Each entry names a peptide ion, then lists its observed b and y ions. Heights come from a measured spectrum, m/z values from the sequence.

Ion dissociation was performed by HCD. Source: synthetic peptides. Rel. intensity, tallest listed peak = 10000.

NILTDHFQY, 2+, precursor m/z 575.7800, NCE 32
m/z 182.08 (2808) y1
m/z 228.13 (8706) b2
m/z 310.14 (517) y2
m/z 341.22 (1682) b3
m/z 355.15 (263) y5²⁺
m/z 421.21 (409) b7²⁺
m/z 442.27 (129) b4
m/z 457.21 (640) y3
m/z 462.22 (125) y7²⁺
m/z 485.24 (399) b8²⁺
m/z 557.29 (135) b5
m/z 594.27 (2522) y4
m/z 694.35 (516) b6
m/z 709.29 (1302) y5
m/z 810.34 (4124) y6
m/z 841.42 (635) b7
m/z 923.43 (10000) y7
m/z 969.48 (556) b8
m/z 1036.51 (202) y8

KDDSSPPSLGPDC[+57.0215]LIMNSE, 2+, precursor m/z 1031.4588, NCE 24
m/z 148.06 (177) y1
m/z 235.09 (1740) y2
m/z 244.13 (333) b2
m/z 349.14 (3240) y3
m/z 359.16 (649) b3
m/z 446.19 (784) b4
m/z 480.18 (5820) y4
m/z 533.22 (10000) b5
m/z 593.26 (1757) y5
m/z 630.27 (1248) b6
m/z 678.79 (492) b13²⁺
m/z 706.34 (428) y6
m/z 727.33 (408) b7
m/z 735.33 (1724) b14²⁺
m/z 791.87 (2783) b15²⁺
m/z 814.36 (2095) b8
m/z 857.39 (2181) b16²⁺
m/z 866.37 (591) y7
m/z 914.42 (2598) b17²⁺
m/z 927.44 (9624) b9
m/z 957.93 (3499) b18²⁺
m/z 984.46 (2798) b10
m/z 1078.45 (1777) y9
m/z 1135.48 (5146) y10
m/z 1196.54 (594) b12
m/z 1248.56 (740) y11
m/z 1335.59 (252) y12
m/z 1432.64 (352) y13
m/z 1469.66 (744) b14
m/z 1529.70 (1141) y14
m/z 1582.74 (654) b15

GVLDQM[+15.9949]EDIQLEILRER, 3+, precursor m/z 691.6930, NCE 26
m/z 157.10 (2052) b2
m/z 175.12 (310) y1
m/z 270.18 (1094) b3
m/z 343.72 (114) y5²⁺
m/z 385.21 (509) b4
m/z 408.24 (85) y6²⁺
m/z 464.78 (231) y7²⁺
m/z 513.27 (138) b5
m/z 528.81 (405) y8²⁺
m/z 585.35 (1572) y9²⁺
m/z 642.87 (1432) y10²⁺
m/z 660.30 (73) b6
m/z 686.43 (90) y5
m/z 707.39 (3145) y11²⁺
m/z 780.91 (3977) y12²⁺
m/z 789.34 (41) b7
m/z 844.94 (3440) y13²⁺
m/z 902.45 (10000) y14²⁺
m/z 949.98 (246) b16²⁺
m/z 958.99 (4729) y15²⁺
m/z 1169.70 (38) y9

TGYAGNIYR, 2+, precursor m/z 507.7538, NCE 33
m/z 159.08 (2407) b2
m/z 175.12 (2264) y1
m/z 322.14 (2935) b3
m/z 338.18 (1135) y2
m/z 393.18 (349) b4
m/z 428.72 (629) y7²⁺
m/z 451.27 (644) y3
m/z 565.31 (1037) y4
m/z 622.33 (8052) y5
m/z 677.33 (249) b7
m/z 693.37 (10000) y6
m/z 856.43 (2491) y7
m/z 913.45 (1727) y8

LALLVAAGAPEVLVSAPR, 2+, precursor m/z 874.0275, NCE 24
m/z 185.13 (193) b2
m/z 272.17 (637) y2
m/z 298.21 (1575) b3
m/z 343.21 (409) y3
m/z 411.30 (1929) b4
m/z 430.24 (1136) y4
m/z 510.36 (2249) b5
m/z 529.31 (461) y5
m/z 581.40 (2405) b6
m/z 619.35 (57) y13²⁺
m/z 642.39 (483) y6
m/z 652.44 (3057) b7
m/z 668.88 (226) y14²⁺
m/z 709.46 (1821) b8
m/z 725.42 (231) y15²⁺
m/z 741.46 (155) y7
m/z 780.50 (3865) b9
m/z 781.97 (153) y16²⁺
m/z 870.50 (50) y8
m/z 967.56 (10000) y9
m/z 1038.59 (2269) y10
m/z 1095.62 (8516) y11
m/z 1105.66 (180) b12
m/z 1166.65 (3909) y12
m/z 1218.75 (142) b13
m/z 1237.69 (5449) y13
m/z 1317.81 (156) b14
m/z 1336.76 (1685) y14
m/z 1404.85 (69) b15
m/z 1449.84 (115) y15

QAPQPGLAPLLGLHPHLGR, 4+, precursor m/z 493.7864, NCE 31
m/z 175.12 (542) y1
m/z 200.10 (447) b2
m/z 232.14 (537) y2
m/z 241.65 (117) y4²⁺
m/z 290.17 (933) y5²⁺
m/z 297.16 (414) b3
m/z 345.22 (579) y3
m/z 358.70 (1199) y6²⁺
m/z 403.91 (3792) y11³⁺
m/z 415.24 (132) y7²⁺
m/z 425.21 (1868) b4
m/z 427.59 (117) y12³⁺
m/z 443.75 (2246) y8²⁺
m/z 465.29 (157) y13³⁺
m/z 482.28 (529) y4
m/z 500.30 (5864) y9²⁺
m/z 516.64 (612) y15³⁺
m/z 556.84 (3003) y10²⁺
m/z 579.34 (6167) y5
m/z 605.36 (10000) y11²⁺
m/z 640.88 (1479) y12²⁺
m/z 692.37 (2117) b7
m/z 697.42 (171) y13²⁺
m/z 716.40 (2476) y6
m/z 725.94 (142) y14²⁺
m/z 763.41 (1017) b8
m/z 774.46 (747) y15²⁺
m/z 829.48 (445) y7
m/z 886.50 (2144) y8
m/z 999.58 (1219) y9
m/z 1112.67 (169) y10
m/z 1209.72 (212) y11

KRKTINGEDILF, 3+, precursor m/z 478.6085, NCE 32
m/z 166.09 (7729) y1
m/z 279.17 (690) y2
m/z 285.20 (180) b2
m/z 464.27 (983) b8²⁺
m/z 521.79 (10000) b9²⁺
m/z 578.33 (8467) b10²⁺
m/z 627.43 (302) b5
m/z 634.87 (2402) b11²⁺
m/z 741.47 (243) b6
m/z 798.49 (207) b7
m/z 927.54 (210) b8
m/z 1042.56 (1876) b9
m/z 1155.65 (410) b10

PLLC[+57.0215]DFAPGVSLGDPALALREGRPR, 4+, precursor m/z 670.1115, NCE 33
m/z 175.12 (65) y1
m/z 211.14 (988) b2
m/z 243.15 (226) y4²⁺
m/z 272.17 (229) y2
m/z 324.23 (455) b3
m/z 412.58 (1185) y11³⁺
m/z 442.26 (35) y7²⁺
m/z 450.92 (70) y12³⁺
m/z 469.93 (61) y13³⁺
m/z 477.78 (101) y8²⁺
m/z 484.26 (469) b4
m/z 485.29 (147) y4
m/z 507.63 (445) y14³⁺
m/z 534.33 (92) y9²⁺
m/z 536.64 (483) y15³⁺
m/z 569.66 (112) y16³⁺
m/z 569.84 (135) y10²⁺
m/z 588.67 (40) y17³⁺
m/z 599.29 (1383) b5
m/z 614.34 (71) y5
m/z 618.37 (10000) y11²⁺
m/z 621.02 (2473) y18³⁺
m/z 644.70 (206) y19³⁺
m/z 675.88 (955) y12²⁺
m/z 704.39 (6602) y13²⁺
m/z 746.35 (856) b6
m/z 760.94 (1803) y14²⁺
m/z 785.41 (34) y22³⁺
m/z 804.45 (4832) y15²⁺
m/z 817.39 (2441) b7
m/z 853.99 (492) y16²⁺
m/z 882.50 (992) y17²⁺
m/z 931.02 (1410) y18²⁺
m/z 966.54 (149) y19²⁺
m/z 971.47 (986) b9
m/z 1040.08 (36) y20²⁺
m/z 1070.53 (179) b10
m/z 1097.59 (55) y21²⁺
m/z 1157.57 (171) b11

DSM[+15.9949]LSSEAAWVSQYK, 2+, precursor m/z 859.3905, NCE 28
m/z 147.11 (5342) y1
m/z 203.07 (375) b2
m/z 310.18 (1810) y2
m/z 350.10 (10000) b3
m/z 438.23 (1047) y3
m/z 463.19 (2664) b4
m/z 525.27 (7373) y4
m/z 550.22 (2524) b5
m/z 624.34 (3801) y5
m/z 801.88 (1591) y14²⁺
m/z 810.41 (4841) y6
m/z 837.33 (986) b8
m/z 881.45 (4275) y7
m/z 908.37 (1298) b9
m/z 952.49 (3911) y8
m/z 1081.53 (2482) y9
m/z 1094.45 (735) b10
m/z 1168.56 (4229) y10
m/z 1193.51 (576) b11
m/z 1255.60 (8125) y11
m/z 1368.68 (1605) y12

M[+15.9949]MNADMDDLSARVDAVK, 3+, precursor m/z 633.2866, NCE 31
m/z 147.11 (5166) y1
m/z 246.18 (373) y2
m/z 279.08 (2910) b2
m/z 317.22 (2676) y3
m/z 393.13 (652) b3
m/z 479.79 (2981) y9²⁺
m/z 537.30 (2388) y10²⁺
m/z 594.81 (1539) y11²⁺
m/z 660.33 (3394) y12²⁺
m/z 717.85 (3247) y13²⁺
m/z 753.37 (6172) y14²⁺
m/z 791.32 (527) b14²⁺
m/z 810.39 (10000) y15²⁺
m/z 845.48 (1417) y8
m/z 875.91 (740) y16²⁺

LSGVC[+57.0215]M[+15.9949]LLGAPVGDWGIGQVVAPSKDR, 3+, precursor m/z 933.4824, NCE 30
m/z 175.12 (2073) y1
m/z 201.12 (963) b2
m/z 258.14 (959) b3
m/z 357.21 (728) b4
m/z 436.25 (495) y8²⁺
m/z 517.24 (453) b5
m/z 528.79 (880) y10²⁺
m/z 585.34 (951) y11²⁺
m/z 602.33 (5342) y5
m/z 613.85 (792) y12²⁺
m/z 664.28 (1055) b6
m/z 673.36 (4675) y6
m/z 706.89 (1813) y13²⁺
m/z 764.40 (645) y14²⁺
m/z 772.43 (5581) y7
m/z 777.36 (2708) b7
m/z 792.91 (1617) y15²⁺
m/z 871.50 (2861) y8
m/z 890.45 (1874) b8
m/z 890.97 (10000) y17²⁺
m/z 926.49 (2793) y18²⁺
m/z 947.47 (646) b9
m/z 955.00 (7485) y19²⁺
m/z 999.56 (1133) y9
m/z 1011.54 (3914) y20²⁺
m/z 1018.51 (3577) b10
m/z 1056.58 (5474) y10
m/z 1068.08 (2251) y21²⁺
m/z 1141.60 (1213) y22²⁺
m/z 1214.63 (1011) b12
m/z 1221.62 (2180) y23²⁺
m/z 1226.69 (2000) y12
m/z 1386.68 (720) b14
m/z 1412.76 (751) y13